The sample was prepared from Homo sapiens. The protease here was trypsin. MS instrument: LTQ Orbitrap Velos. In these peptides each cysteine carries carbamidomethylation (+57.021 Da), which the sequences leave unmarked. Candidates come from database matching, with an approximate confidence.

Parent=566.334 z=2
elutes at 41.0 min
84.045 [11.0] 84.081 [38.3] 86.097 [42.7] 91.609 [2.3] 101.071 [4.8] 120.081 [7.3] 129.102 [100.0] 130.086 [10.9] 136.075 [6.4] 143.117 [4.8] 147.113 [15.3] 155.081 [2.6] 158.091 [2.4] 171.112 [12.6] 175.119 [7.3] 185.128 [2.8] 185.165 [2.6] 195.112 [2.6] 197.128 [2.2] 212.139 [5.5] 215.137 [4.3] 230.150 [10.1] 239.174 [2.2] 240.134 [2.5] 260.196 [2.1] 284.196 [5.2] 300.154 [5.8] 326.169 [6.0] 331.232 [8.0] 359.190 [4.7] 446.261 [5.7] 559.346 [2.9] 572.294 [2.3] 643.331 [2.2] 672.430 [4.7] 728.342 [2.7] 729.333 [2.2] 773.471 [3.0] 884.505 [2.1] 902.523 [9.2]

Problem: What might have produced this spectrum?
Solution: TKETLLDAIK [almost certain]

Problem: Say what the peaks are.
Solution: {"y1 +K": 147.113, "y2 +I": 260.196, "y3 +A": 331.232, "y4 +D": 446.261, "y5 +L": 559.346, "y6 +L": 672.430, "y7 +T": 773.471, "y8 +E": 902.523, "b2 +TK": 230.150, "b3 +E": 359.190, "y1-H2O": 129.102, "y1-NH3": 130.086, "y8-H2O": 884.505, "b2-H2O": 212.139, "int LDA": 300.154, "imm. E-H2O": 84.045, "imm. K-NH3": 84.081, "imm. L/I": 86.097}

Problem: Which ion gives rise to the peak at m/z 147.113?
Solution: The peak at m/z 147.113 belongs to y1, i.e. the last residue (K), charge 1+.

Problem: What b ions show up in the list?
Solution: b2 and b3.

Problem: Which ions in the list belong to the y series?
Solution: y1, y2, y3, y4, y5, y6, y7 and y8.

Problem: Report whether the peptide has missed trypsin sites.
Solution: After K2; 1 in total.